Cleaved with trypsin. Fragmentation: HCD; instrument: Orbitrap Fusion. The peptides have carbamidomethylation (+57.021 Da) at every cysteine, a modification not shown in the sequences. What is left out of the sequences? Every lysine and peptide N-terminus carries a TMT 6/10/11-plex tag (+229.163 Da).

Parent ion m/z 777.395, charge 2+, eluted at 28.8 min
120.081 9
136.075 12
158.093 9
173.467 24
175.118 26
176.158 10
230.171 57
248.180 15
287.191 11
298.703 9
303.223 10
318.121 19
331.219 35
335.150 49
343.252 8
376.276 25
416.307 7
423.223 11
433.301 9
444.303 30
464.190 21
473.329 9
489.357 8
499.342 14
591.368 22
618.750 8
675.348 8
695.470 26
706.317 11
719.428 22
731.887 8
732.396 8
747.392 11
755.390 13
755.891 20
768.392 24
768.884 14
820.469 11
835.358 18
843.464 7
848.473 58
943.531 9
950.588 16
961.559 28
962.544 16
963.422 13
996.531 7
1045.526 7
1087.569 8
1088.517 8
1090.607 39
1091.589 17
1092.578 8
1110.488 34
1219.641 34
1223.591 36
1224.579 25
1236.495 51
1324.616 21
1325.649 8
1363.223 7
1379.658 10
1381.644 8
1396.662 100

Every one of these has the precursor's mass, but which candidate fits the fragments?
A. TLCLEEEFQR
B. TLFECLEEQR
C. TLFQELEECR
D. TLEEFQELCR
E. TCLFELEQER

Candidate C.

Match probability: 99%
What each peak is:
- 120.081: imm. F
- 158.093: y1-NH3
- 175.118: y1
- 230.171: whole tag
- 303.223: a1
- 318.121: y2-NH3
- 331.219: b1
- 335.150: y2
- 416.307: a2
- 444.303: b2
- 464.190: y3
- 591.368: b3
- 706.317: y5
- 719.428: b4
- 768.392: p-H2O(2+)
- 768.884: p-NH3(2+)
- 835.358: y6
- 848.473: b5
- 943.531: b6-H2O
- 961.559: b6
- 963.422: y7
- 1090.607: b7
- 1110.488: y8
- 1219.641: b8
- 1223.591: y9
- 1379.658: b9